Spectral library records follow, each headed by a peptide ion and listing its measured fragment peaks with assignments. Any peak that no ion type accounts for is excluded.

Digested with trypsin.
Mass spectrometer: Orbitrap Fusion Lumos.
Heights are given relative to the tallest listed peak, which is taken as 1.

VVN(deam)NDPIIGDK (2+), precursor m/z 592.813
m=171.150 h=1.00 = a2+
m=642.384 h=0.85 = y6+
m=986.478 h=0.76 = y9+
m=432.246 h=0.32 = y4+
m=319.162 h=0.30 = y3+
m=199.145 h=0.28 = b2+
m=129.102 h=0.19 = y1-H2O+
m=871.453 h=0.15 = y8+
m=1085.544 h=0.14 = y10+
m=147.113 h=0.11 = y1+
m=211.145 h=0.10 = int PI
m=442.158 h=0.10 = int N(deam)NDP
m=345.105 h=0.09 = int N(deam)ND
m=757.410 h=0.08 = y7+
m=969.452 h=0.08 = y9-NH3+
m=230.079 h=0.07 = int N(deam)N
m=130.087 h=0.06 = y1-NH3+
m=496.278 h=0.06 = int PIIGD
m=324.229 h=0.06 = int PII
m=183.150 h=0.05 = int PI-CO
m=262.141 h=0.05 = y2+
m=215.103 h=0.05 = int VN(deam)
m=444.175 h=0.05 = int VN(deam)ND
m=244.131 h=0.05 = y2-H2O+
m=187.108 h=0.04 = int VN(deam)-CO
m=314.172 h=0.04 = b3+
m=326.173 h=0.03 = int DPI
m=1068.528 h=0.03 = y10-NH3+
m=213.086 h=0.02 = int DP
m=968.470 h=0.02 = y9-H2O+
Match probability: 99%

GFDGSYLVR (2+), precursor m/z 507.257
m=177.103 h=1.00 = a2+
m=809.418 h=0.96 = y7+
m=120.081 h=0.79 = Imm-F
m=694.390 h=0.60 = y6+
m=175.119 h=0.26 = y1+
m=205.098 h=0.22 = b2+
m=235.108 h=0.20 = int FD-CO
m=136.076 h=0.15 = Imm-Y
m=550.337 h=0.14 = y4+
m=637.368 h=0.14 = y5+
m=791.407 h=0.11 = y7-H2O+
m=387.273 h=0.09 = y3+
m=320.125 h=0.08 = b3+
m=263.104 h=0.08 = int FD
m=274.189 h=0.07 = y2+
m=185.165 h=0.04 = int LV-CO
m=676.377 h=0.03 = y6-H2O+
m=792.399 h=0.03 = y7-NH3+
m=257.162 h=0.03 = y2-NH3+
m=213.161 h=0.03 = int LV
m=308.125 h=0.03 = int GSY
m=370.248 h=0.03 = y3-NH3+
m=158.093 h=0.03 = y1-NH3+
m=173.056 h=0.02 = int DG
m=423.153 h=0.02 = int DGSY
m=377.147 h=0.02 = b4+
Match probability: 99%